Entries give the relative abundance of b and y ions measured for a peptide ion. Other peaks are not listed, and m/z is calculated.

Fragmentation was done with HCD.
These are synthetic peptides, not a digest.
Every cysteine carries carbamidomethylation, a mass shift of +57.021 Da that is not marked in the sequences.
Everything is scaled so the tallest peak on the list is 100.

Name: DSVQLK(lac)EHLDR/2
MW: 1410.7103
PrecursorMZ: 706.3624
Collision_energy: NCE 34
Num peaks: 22
175.119 53 y1
203.066 21 b2
290.146 20 y2
302.135 13 b3
403.230 18 y3
430.193 18 b4
435.227 6 y6++
491.769 11 y7++
540.289 50 y4
543.277 11 b5
555.799 9 y8++
605.333 7 y9++
648.849 4 y10++
669.331 56 y5
743.393 3 b6
869.448 98 y6
872.436 2 b7
982.532 100 y7
1009.495 3 b8
1110.590 65 y8
1209.659 8 y9
1237.606 5 b10

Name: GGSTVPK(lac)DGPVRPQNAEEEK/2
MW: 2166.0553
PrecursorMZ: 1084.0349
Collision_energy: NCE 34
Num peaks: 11
147.113 7 y1
276.155 11 y2
303.130 19 b4
677.341 16 y12++
834.913 11 y14++
883.439 76 y15++
944.432 12 y8
1223.638 12 b12
1353.676 100 y12
1468.703 16 y13
1765.871 99 y15

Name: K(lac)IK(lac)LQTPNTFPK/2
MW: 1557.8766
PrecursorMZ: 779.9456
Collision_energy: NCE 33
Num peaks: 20
147.113 11 y1
244.166 66 y2
314.207 60 b2
352.192 1 y6++
391.234 18 y3
492.282 9 y4
514.324 93 b3
606.325 5 y5
623.346 3 y10++
627.408 11 b4
703.377 83 y6
755.466 4 b5
804.425 48 y7
856.514 8 b6
932.484 48 y8
1045.568 84 y9
1067.609 2 b8
1245.684 100 y10
1315.726 2 b10
1358.768 11 y11